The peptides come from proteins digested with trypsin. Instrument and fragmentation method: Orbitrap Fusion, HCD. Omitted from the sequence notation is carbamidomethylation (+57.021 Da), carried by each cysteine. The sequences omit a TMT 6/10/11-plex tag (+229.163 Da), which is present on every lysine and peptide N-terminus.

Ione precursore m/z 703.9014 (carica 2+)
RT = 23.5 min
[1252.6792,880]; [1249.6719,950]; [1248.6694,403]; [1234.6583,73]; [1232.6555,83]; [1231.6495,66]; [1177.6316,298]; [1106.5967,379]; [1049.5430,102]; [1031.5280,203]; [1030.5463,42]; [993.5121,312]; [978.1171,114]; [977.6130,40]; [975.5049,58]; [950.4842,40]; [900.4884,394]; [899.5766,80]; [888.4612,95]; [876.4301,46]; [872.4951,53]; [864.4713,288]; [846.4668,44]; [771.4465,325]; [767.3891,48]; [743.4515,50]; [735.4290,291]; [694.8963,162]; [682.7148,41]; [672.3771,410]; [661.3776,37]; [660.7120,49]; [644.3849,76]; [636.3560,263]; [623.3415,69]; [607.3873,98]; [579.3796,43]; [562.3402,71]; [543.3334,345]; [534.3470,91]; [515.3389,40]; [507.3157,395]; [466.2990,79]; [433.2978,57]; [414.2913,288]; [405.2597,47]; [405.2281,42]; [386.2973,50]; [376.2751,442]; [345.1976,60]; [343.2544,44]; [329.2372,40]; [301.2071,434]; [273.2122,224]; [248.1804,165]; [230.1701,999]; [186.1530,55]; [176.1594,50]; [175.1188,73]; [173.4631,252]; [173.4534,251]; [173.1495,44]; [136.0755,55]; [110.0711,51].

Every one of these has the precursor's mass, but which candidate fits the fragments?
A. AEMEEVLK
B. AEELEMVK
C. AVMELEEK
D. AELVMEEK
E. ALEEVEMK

Candidate E.

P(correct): 0.99
Fragment matches:
230.1701	tag ion
273.2122	a1+
301.2071	b1+
376.2751	y1+
386.2973	a2+
414.2913	b2+
507.3157	y2+
515.3389	a3+
543.3334	b3+
636.3560	y3+
644.3849	a4+
672.3771	b4+
694.8963	precursor-H2O++
735.4290	y4+
743.4515	a5+
771.4465	b5+
846.4668	y5-H2O+
864.4713	y5+
872.4951	a6+
900.4884	b6+
975.5049	y6-H2O+
993.5121	y6+
1031.5280	b7+
1106.5967	y7+